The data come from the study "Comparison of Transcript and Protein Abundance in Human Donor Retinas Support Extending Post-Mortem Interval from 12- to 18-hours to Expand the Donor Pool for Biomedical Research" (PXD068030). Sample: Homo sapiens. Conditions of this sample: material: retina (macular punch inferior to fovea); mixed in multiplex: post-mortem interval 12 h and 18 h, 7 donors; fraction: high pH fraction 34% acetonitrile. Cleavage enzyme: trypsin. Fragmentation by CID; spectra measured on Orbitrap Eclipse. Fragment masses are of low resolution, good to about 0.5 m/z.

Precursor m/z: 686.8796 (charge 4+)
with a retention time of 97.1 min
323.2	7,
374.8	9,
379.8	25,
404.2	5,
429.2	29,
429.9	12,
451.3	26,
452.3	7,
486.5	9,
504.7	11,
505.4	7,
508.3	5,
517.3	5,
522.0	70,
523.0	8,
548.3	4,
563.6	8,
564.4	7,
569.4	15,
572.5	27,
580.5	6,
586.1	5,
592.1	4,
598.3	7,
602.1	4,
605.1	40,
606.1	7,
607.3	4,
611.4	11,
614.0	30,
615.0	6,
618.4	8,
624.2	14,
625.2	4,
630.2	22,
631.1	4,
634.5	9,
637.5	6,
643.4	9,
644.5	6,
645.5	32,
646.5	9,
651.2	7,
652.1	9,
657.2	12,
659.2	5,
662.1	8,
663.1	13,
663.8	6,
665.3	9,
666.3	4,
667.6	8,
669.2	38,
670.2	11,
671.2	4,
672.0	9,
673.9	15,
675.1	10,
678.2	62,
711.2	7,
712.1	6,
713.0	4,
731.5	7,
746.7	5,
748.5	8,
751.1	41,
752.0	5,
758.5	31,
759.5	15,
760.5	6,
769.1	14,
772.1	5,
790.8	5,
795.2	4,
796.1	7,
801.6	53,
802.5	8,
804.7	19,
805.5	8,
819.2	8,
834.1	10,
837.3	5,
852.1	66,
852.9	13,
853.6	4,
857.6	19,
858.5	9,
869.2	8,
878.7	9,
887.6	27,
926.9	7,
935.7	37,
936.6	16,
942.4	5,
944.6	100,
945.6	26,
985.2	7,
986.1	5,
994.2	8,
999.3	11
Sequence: (+304.21)-VLQLVNATTEYAEFLHC(+57.02)K(+304.21)
Reliability: 0.99
Formula: C112[13C]14H200N26[15N]4O35S | Monoisotopic mass: 2743.4864 Da | Precursor error: +1.0 ppm | Backbone bonds with an ion: 15 of 17 | Source protein: Dynamin-1 (DNM1, Q05193) | Species: Homo sapiens | Order not shown by the fragments: E10-Y11, F14-L15
Annotation:
y1 451.3
y2 611.4
y3 748.5
y3++ 374.8
y7++ 605.1
y9++ 751.1
y10++ 801.6
y11++ 852.1
y12++ 887.6
y13++ 944.6
b1 404.2
b2 517.3
b3 645.5
b4 758.5
b5 857.6
b7++ 522.0
b11++ 769.1
b12++ 804.7
b13++ 869.2
b15++ 999.3
y1 iso1 452.3
b3 iso1 646.5
b4 iso1 759.5
b5 iso1 858.5